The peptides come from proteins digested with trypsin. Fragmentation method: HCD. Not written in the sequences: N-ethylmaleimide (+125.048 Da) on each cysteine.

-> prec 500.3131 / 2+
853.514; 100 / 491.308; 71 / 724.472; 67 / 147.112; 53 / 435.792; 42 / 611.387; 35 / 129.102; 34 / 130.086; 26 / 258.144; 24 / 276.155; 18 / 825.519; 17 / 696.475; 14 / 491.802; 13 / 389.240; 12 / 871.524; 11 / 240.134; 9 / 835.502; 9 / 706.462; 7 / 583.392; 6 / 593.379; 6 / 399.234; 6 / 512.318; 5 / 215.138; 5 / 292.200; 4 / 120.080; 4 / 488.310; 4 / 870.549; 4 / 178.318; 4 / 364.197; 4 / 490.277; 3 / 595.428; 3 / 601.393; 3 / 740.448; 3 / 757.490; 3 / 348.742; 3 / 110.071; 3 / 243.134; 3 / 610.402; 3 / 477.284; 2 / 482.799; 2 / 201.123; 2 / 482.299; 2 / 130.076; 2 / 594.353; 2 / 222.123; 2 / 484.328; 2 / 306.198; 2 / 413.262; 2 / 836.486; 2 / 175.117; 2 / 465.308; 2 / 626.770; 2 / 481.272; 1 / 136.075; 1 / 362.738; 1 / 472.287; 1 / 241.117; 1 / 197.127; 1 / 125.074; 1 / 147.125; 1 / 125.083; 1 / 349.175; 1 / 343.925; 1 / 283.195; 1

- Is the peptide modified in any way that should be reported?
  No.

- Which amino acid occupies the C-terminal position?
  Lysine (K).

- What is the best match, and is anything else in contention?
  ELRLVLEK [almost certain, 99%]

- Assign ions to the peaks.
  147.112 y1, 276.155 y2, 389.240 y3, 488.310 y4, 601.393 y5, 757.490 y6, 435.792 y7^2+, 243.134 b2, 399.234 b3, 512.318 b4, 611.387 b5, 306.198 b5^2+, 724.472 b6, 362.738 b6^2+, 853.514 b7, 129.102 y1-H2O, 130.086 y1-NH3, 258.144 y2-H2O, 593.379 b5-H2O, 594.353 b5-NH3, 706.462 b6-H2O, 835.502 b7-H2O, 836.486 b7-NH3, 215.138 a2, 583.392 a5, 696.475 a6, 825.519 a7, 491.308 parent-H2O^2+, 491.802 parent-NH3^2+

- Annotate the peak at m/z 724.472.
  The signal at m/z 724.472 is annotated b6: the first 6 residues (ELRLVL), charge 1+.

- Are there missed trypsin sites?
  Cleavage was missed after R3, for a total of 1.